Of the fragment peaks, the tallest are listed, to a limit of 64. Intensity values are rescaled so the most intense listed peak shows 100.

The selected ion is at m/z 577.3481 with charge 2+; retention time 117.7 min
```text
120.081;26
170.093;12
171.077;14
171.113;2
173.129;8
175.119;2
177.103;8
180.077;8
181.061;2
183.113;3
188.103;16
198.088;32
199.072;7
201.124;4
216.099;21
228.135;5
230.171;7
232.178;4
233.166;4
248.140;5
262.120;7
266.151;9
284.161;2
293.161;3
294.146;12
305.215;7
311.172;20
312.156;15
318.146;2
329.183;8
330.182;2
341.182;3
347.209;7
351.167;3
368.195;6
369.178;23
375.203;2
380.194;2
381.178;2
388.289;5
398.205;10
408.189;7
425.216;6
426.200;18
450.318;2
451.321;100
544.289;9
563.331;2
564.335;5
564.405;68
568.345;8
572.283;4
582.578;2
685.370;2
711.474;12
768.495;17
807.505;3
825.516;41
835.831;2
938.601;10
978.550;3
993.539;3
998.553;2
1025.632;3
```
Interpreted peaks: 120.081 is Imm-F, 171.113 is int LG, 173.129 is int SL-CO, 183.113 is int SL-H2O, 188.103 is a2, 198.088 is b2-H2O, 199.072 is b2-NH3, 201.124 is int SL, 216.099 is b2, 228.135 is int LGG, 262.120 is int GGF, 305.215 is tag ion, 311.172 is b3-H2O, 312.156 is b3-NH3, 329.183 is b3, 368.195 is b4-H2O, 369.178 is b4-NH3, 375.203 is int LGGF, 425.216 is b5-H2O, 426.200 is b5-NH3, 451.321 is y1, 564.405 is y2, 568.345 is precursor-H2O 2+, 572.283 is b6-H2O, 685.370 is b7-H2O, 711.474 is y3, 768.495 is y4, 825.516 is y5, 938.601 is y6, 1025.632 is y7
What it could be:
1. QSLGGFLK[TMTpro], 99%
Modifications: a TMTpro tag on K8; Formula: C47[13C]7H89N11[15N]2O14; Explained intensity: 75%; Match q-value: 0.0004; Protein: Breast carcinoma-amplified sequence 1 homolog (Bcas1, Q80YN3); Residues: 600-607; Protein's organism: Mus musculus; Neutral mass: 1152.682 Da

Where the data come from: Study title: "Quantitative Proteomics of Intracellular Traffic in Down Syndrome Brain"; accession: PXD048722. The sample originates from Mus musculus. Experimental condition: strain: Ts65Dn x B6C3F1 offspring; material: cerebral cortex synaptic fraction; extract: Triton-insoluble synaptic fraction. Protein cleavage by trypsin. Acquired on Orbitrap Fusion.